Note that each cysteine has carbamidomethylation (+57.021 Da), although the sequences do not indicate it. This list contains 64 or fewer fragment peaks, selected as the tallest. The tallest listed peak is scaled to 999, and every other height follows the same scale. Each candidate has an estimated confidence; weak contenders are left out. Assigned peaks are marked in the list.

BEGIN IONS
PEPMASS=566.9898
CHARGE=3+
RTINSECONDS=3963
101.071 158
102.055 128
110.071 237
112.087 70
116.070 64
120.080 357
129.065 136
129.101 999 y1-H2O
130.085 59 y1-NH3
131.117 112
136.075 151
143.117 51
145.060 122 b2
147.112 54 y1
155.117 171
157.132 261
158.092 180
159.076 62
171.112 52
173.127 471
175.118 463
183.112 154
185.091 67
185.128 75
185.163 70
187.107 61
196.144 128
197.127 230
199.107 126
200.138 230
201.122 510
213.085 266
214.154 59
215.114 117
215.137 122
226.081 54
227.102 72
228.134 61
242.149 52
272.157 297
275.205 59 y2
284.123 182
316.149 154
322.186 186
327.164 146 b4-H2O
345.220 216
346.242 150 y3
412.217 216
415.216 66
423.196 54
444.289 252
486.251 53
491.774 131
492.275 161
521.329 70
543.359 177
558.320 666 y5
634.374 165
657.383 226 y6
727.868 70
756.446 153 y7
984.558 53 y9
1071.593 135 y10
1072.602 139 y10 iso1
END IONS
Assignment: SGVTVAISDIVVPDAKK
ID confidence: 99%
Error: -5.2 ppm; Explained intensity: 27%; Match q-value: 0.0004; Organism: Streptomyces coelicolor; Order taken from the database: S1-G2, V3-I7, D9-I10, P13-D14

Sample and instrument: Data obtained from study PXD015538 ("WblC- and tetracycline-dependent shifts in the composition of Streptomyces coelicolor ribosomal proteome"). Taxonomy: Streptomyces coelicolor A3(2). Recorded for this sample: strain: A3(2); material: 70S ribosome fraction; genotype: wblC deletion mutant; treatment: tetracycline; dose: 0.25 µg/ml; time: 2 h. The proteins were cleaved with trypsin. Tandem mass spectra were obtained on Q Exactive by means of HCD fragmentation.